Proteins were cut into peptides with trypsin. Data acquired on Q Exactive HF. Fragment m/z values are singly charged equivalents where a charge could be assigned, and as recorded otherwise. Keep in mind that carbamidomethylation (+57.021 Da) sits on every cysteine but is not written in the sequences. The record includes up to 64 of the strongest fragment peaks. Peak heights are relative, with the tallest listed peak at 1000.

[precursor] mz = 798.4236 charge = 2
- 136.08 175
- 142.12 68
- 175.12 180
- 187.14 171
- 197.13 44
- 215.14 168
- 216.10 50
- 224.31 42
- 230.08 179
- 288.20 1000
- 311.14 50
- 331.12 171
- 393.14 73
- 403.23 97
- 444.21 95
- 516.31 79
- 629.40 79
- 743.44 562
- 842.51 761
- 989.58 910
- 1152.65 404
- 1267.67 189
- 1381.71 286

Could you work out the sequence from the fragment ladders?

The neutral mass calculated from the precursor m/z 798.4236 and charge 2+ is 1594.833 Da.

y ladder, starting at 19.018 for water plus a proton, read from the C-terminus:
y1 175.12: +156.10 = R
y2 288.20: +113.08 = L/I
y3 403.23: +115.03 = D
y4 516.31: +113.08 = L/I
y5 629.40: +113.09 = L/I
y6 743.44: +114.04 = N
y7 842.51: +99.07 = V
y8 989.58: +147.07 = F
y9 1152.65: +163.07 = Y
y10 1267.67: +115.02 = D
y11 1381.71: +114.04 = N
From the last y ion to the intact peptide (MH+): 214.13 = a gap that fits L/I + T (order open)

b series | from N-terminus | start H+ (1.007):
b2 215.14: +214.13 = a gap that fits L/I + T (order open)
b4 444.21: +229.07 = a gap that fits D + N (order open)

Combined: [214.13]NDYFVNLLDLR. These steps give only the mass of each gap. L is written for L/I.

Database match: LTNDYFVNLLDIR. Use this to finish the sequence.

Gap 214.13 -> LT (214.132)
The whole peptide comes to 1594.836 Da, against 1594.833 measured.

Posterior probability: 0.99
Peak labels: 136.08 (imm Y) | 175.12 (y1) | 187.14 (a2) | 197.13 (b2-H2O) | 215.14 (b2) | 216.10 (int TN) | 230.08 (int ND) | 288.20 (y2) | 311.14 (int YF) | 331.12 (int TND) | 393.14 (int NDY) | 403.23 (y3) | 444.21 (b4) | 516.31 (y4) | 629.40 (y5) | 743.44 (y6) | 842.51 (y7) | 989.58 (y8) | 1152.65 (y9) | 1267.67 (y10) | 1381.71 (y11)